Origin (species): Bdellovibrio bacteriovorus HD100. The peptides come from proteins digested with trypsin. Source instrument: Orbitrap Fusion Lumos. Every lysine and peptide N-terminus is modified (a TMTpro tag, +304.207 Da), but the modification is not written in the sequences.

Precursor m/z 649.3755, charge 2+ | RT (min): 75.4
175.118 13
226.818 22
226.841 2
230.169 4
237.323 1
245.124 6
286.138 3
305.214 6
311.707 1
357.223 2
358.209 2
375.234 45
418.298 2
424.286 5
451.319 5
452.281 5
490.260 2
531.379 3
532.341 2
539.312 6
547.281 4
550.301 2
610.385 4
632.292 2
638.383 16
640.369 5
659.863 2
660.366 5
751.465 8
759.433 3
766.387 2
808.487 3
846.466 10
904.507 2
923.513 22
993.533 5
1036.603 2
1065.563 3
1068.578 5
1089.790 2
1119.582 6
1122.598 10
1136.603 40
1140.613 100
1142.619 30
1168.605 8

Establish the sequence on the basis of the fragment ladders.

In neutral form, the 2+ precursor at m/z 649.3755 has a mass of 1296.736 Da.

Take water plus a proton (19.018) as the start and read the y series from the C-terminus:
y1 175.118: +156.100 = R
y3 375.234: +200.116 = a gap (could be L/I + S, or T + V, in either order)
y4 490.260: +115.026 = D
y5 547.281: +57.021 = G
y6 660.366: +113.085 = L/I
y7 759.433: +99.067 = V
y8 846.466: +87.033 = S
From: last y ion; to: whole peptide (MH+); difference: 451.28 = F with the terminal +304.21

With a proton (1.007) as the starting point, the b ladder from the N-terminus reads:
b1 452.281: +451.274 = F with the terminal +304.21
b2 539.312: +87.031 = S
b3 638.383: +99.071 = V
b4 751.465: +113.082 = L/I
b5 808.487: +57.022 = G
b6 923.513: +115.026 = D
b7 1036.603: +113.090 = L/I
Whole peptide (MH+, less water) minus the last b ion: 243.13 = a gap (could be R + S, in either order)

b 1036.603 plus y 175.118 differs from the neutral mass plus two protons by 87.03 = S

The peptide matched here is FSVIGDLSR; its mass is calculated as 1296.736 Da. These steps cannot tell L from I.

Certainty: 99%
Labelled peaks: y1 175.118; y3 375.234; y4 490.260; y5 547.281; y6 660.366; y7 759.433; y8 846.466; b1 452.281; b2 539.312; b3 638.383; b4 751.465; b5 808.487; b6 923.513; b7 1036.603; y2-NH3 245.124; y3-H2O 357.223; y3-NH3 358.209; a1 424.286; a3 610.385; prec-H2O++ 640.369; int IGD 286.138; intact tag 305.214